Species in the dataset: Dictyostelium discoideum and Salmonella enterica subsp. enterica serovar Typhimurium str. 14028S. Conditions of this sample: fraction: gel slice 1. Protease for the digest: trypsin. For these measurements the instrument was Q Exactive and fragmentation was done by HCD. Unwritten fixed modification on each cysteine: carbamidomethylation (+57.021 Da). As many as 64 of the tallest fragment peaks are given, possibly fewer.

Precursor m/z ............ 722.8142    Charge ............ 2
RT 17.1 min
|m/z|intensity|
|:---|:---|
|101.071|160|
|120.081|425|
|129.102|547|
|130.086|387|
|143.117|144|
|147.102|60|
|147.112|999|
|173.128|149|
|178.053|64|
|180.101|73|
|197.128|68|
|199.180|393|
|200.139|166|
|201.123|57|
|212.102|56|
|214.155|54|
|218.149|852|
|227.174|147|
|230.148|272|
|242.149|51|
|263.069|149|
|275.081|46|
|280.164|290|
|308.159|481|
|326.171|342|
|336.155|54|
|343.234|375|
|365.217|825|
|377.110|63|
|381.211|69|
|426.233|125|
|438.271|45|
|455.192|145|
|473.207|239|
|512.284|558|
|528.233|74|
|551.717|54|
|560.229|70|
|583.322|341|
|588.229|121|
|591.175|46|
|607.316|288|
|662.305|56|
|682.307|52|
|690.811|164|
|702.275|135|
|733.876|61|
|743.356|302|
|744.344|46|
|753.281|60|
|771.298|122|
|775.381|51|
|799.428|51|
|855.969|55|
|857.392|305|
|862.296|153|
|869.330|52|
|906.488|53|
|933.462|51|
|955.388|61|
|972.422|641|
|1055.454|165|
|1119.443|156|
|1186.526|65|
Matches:
* (pyro)-QTLM(ox)DNCAFFAK [99%]
Modifications: cyclisation to pyroglutamate on the N-terminus and oxidation on M4
Formula: C63H93N15O20S2
Calculated mass: 1443.6163 Da
Mass error: -1.7 ppm
Matched intensity: 72%
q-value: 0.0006
Stretches of unproven order: Q1-L3
Fragment annotation: 147.11: y1, 218.15: y2, 365.22: y3, 972.42: y8, 512.28: y4, 129.10: y1-H2O, 308.16: b3-H2O, 120.08: imm(F), 130.09: y1-NH3, 326.17: b3, 583.32: y5, 857.39: y7, 743.36: y6, 473.21: b4, 200.14: y2-H2O, 1055.45: y9-CH4SO, 690.81: precursor-CH4SO(2+), 101.07: imm(Q), 1119.44: y9, 862.30: b7, 263.07: int M(ox)D, 455.19: b4-H2O, 702.28: b6, 588.23: b5, 528.23: y9-CH4SO(2+), 560.23: y9(2+), 377.11: int M(ox)DN, 955.39: y8-NH3, 201.12: y2-NH3, 551.72: y9-NH3(2+), 275.08: int NC